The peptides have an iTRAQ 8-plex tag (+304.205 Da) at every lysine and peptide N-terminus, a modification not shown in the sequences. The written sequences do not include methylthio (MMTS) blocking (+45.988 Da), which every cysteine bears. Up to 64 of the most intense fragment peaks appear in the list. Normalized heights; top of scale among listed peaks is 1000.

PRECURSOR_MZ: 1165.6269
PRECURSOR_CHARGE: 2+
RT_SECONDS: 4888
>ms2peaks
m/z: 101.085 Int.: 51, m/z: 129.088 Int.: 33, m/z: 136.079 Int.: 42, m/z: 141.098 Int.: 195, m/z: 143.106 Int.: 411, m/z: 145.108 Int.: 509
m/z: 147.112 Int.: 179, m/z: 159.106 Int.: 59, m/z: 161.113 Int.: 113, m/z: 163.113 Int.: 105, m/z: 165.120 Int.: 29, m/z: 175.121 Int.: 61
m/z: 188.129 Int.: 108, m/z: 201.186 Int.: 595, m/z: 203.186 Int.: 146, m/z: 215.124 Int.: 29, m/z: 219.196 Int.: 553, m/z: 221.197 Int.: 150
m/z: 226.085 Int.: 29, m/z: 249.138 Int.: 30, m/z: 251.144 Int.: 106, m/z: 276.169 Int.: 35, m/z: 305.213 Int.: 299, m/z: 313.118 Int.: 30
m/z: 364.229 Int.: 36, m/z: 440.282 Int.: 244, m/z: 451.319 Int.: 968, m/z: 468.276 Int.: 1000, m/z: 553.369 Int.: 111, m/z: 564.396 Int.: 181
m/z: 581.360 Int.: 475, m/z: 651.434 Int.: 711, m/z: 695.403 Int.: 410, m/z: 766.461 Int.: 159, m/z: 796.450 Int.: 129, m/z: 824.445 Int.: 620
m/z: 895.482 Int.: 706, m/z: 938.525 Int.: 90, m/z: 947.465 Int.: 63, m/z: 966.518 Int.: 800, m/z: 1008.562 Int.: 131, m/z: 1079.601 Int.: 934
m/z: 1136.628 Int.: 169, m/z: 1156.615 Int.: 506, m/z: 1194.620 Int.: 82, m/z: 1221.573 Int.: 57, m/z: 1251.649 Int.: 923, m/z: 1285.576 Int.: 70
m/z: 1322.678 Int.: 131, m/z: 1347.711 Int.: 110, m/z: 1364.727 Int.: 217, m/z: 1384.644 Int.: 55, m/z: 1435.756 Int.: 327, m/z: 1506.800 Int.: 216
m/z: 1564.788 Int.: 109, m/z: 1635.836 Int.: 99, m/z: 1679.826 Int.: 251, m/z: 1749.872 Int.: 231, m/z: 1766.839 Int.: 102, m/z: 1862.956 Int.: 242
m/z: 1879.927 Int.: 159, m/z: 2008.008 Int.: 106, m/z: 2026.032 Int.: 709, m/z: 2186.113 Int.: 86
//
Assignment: YLNEAALGDANQDSIK
ID confidence: good
Chemical formula: C87[13C]14H164N26[15N]2O34 | Mass error: +0.7 ppm | Bond coverage: 14 of 15 | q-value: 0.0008 | Precursor neutral mass: 2329.239 Da | Residues the ladder does not order: N11-Q12
Ion assignments:
- 136.079: Imm-Y
- 305.213: cleaved tag
- 440.282: a1
- 451.319: y1
- 468.276: b1
- 553.369: a2
- 564.396: y2
- 581.360: b2
- 651.434: y3
- 695.403: b3
- 766.461: y4
- 796.450: a4
- 824.445: b4
- 895.482: b5
- 938.525: a6
- 966.518: b6
- 1008.562: y6
- 1079.601: b7
- 1136.628: b8
- 1156.615: precursor-H2O 2+
- 1194.620: y8
- 1251.649: b9
- 1322.678: b10
- 1347.711: y10-NH3
- 1364.727: y10
- 1435.756: y11
- 1506.800: y12
- 1564.788: b12
- 1635.836: y13
- 1679.826: b13
- 1749.872: y14
- 1766.839: b14
- 1862.956: y15
- 1879.927: b15

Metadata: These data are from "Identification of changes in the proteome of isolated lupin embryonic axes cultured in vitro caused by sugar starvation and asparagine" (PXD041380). Species in the dataset: Lupinus albus and Lupinus mutabilis. Conditions of this sample: material: embryonic axes; time: 96 h in vitro culture; medium: Heller medium. The protease here was trypsin. Run on Q Exactive.